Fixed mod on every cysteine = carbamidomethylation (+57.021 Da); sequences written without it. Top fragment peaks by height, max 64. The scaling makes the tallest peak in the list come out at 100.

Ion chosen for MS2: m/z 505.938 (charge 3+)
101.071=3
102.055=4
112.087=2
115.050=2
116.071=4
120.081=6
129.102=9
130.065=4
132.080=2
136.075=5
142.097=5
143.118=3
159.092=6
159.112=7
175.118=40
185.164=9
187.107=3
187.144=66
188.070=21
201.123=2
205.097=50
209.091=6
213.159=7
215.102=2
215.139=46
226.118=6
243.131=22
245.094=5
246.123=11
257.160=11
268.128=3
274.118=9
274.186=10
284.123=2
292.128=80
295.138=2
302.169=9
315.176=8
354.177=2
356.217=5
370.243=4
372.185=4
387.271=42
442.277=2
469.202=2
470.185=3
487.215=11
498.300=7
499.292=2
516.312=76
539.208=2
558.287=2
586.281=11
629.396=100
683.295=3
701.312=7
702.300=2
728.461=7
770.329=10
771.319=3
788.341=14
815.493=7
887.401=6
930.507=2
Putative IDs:
1) NKEDVDSVIELVR (secure, 99%)
Cleavages seen: 10 of 12; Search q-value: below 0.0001; Protein match: VOC domain-containing protein (HMPREF9195_02229, A0AA87NNY0); Position in protein: 82-94; Precursor neutral mass: 1514.792 Da
Peak identities: y5 = 629.396; y4 = 516.312; IE-28 internal = 215.139; y3 = 387.271; y1 = 175.118; IE internal = 243.131; b7 = 788.341; b4 = 487.215; b5 = 586.281; y2-17 = 257.160; b7-18 = 770.329; y2 = 274.186; VI-28 internal = 185.164; b6 = 701.312; SV-28 internal = 159.112; y4-18 = 498.300; y7 = 815.493; VI internal = 213.159; y6 = 728.461; b2-17 = 226.118; b8 = 887.401; y6-17^2+ = 356.217; imm. E = 102.055; b3 = 372.185; y3-17 = 370.243; SV internal = 187.107; b7-17 = 771.319; b4-17 = 470.185; b6-18 = 683.295; y4-17 = 499.292; imm. R-17 = 112.087; b4-18 = 469.202; a5 = 558.287; b3-18 = 354.177; DV internal = 215.102

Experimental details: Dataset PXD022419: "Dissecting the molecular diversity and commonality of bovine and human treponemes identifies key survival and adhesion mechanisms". Recorded for this sample: material: cell pellet. The digesting enzyme was trypsin. Acquisition instrument: Q Exactive.